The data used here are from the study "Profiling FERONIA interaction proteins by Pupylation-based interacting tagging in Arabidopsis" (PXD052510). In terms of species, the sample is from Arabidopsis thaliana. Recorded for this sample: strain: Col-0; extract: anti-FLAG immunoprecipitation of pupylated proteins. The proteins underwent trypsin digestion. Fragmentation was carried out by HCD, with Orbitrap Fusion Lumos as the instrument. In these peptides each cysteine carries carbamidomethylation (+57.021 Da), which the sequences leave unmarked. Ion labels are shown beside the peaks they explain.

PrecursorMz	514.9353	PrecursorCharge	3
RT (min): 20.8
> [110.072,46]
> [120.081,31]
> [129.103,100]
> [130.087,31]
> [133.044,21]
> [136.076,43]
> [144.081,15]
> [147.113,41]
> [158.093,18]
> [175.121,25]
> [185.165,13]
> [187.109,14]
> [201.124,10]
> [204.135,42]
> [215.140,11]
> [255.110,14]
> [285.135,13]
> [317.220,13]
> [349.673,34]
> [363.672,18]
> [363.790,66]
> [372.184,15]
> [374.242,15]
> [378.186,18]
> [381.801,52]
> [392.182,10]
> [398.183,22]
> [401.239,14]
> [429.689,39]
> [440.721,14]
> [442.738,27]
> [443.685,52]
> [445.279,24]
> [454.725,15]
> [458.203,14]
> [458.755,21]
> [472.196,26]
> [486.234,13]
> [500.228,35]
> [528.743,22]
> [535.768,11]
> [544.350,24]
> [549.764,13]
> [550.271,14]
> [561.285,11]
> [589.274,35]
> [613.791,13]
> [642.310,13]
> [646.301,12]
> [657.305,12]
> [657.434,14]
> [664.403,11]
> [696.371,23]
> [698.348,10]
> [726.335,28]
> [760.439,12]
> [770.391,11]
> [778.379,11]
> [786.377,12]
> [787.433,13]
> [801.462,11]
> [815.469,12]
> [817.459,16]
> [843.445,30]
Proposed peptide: unassigned